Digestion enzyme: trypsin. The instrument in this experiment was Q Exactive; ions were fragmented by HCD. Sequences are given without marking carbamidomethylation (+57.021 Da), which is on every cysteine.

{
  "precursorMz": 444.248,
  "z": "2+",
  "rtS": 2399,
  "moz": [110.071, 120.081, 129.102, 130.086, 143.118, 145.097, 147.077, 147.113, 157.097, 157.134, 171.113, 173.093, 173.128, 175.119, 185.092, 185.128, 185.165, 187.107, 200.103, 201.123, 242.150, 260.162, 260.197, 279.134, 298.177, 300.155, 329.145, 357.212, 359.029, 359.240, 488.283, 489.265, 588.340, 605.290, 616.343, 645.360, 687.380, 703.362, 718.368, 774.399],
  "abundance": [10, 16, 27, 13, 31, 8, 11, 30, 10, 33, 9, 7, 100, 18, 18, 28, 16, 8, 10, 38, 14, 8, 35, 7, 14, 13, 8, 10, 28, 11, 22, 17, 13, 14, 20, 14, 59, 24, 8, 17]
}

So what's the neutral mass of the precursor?
That works out to 886.481 Da: (m/z − 1.00728) × 2.

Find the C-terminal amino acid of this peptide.
Lysine (K).

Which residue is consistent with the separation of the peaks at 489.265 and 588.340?
The residue mass of valine (V) is 99.068, which matches the gap of 99.075.

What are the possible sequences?
LADVGGDLK (90%)

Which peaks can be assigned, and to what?
* 147.113 = y1
* 260.197 = y2
* 489.265 = y5
* 588.340 = y6
* 703.362 = y7
* 774.399 = y8
* 185.128 = b2
* 300.155 = b3
* 129.102 = y1-H2O
* 130.086 = y1-NH3
* 357.212 = y3-H2O
* 157.134 = a2
* 329.145 = int DVGG

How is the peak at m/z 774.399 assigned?
m/z 774.399 is due to y8, that is, the last 8 residues (ADVGGDLK), charge 1+.